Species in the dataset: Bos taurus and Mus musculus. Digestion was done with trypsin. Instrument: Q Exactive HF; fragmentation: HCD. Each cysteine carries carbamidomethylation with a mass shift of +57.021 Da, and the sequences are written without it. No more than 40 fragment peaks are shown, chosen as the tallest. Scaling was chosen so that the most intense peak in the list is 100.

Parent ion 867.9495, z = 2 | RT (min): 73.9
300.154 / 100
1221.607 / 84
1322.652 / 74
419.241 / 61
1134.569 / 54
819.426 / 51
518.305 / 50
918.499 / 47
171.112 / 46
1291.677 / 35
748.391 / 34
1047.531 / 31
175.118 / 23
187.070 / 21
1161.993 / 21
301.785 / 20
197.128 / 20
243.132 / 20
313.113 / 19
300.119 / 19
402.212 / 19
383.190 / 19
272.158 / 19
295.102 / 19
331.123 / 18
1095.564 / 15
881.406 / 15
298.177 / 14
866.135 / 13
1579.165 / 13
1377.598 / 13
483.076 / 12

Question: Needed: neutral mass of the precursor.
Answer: Mass (neutral) 1733.884 Da, computed as (m/z − 1.00728) × 2.

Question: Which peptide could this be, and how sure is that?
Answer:
* LGELTSSEVATEVPFR (0.99)

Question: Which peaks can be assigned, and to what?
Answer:
b(2): 171.112
y(1): 175.118
internal GE: 187.070
internal VP: 197.128
internal EL: 243.132
a(3): 272.158
b(3): 300.154
y(3)-NH3: 402.212
y(3): 419.241
y(4): 518.305
y(6): 748.391
y(7): 819.426
y(8): 918.499
y(9): 1047.531
y(10): 1134.569
y(11): 1221.607
y(12): 1322.652

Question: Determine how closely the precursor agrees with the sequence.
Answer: We calculate m/z 867.9491, so the error is +0.5 ppm.

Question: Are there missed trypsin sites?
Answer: It has none.

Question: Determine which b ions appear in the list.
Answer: b2 and b3.

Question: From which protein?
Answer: S-arrestin (SAG, P08168, Bos taurus), residues 339 to 354 (shared; other genes: 1).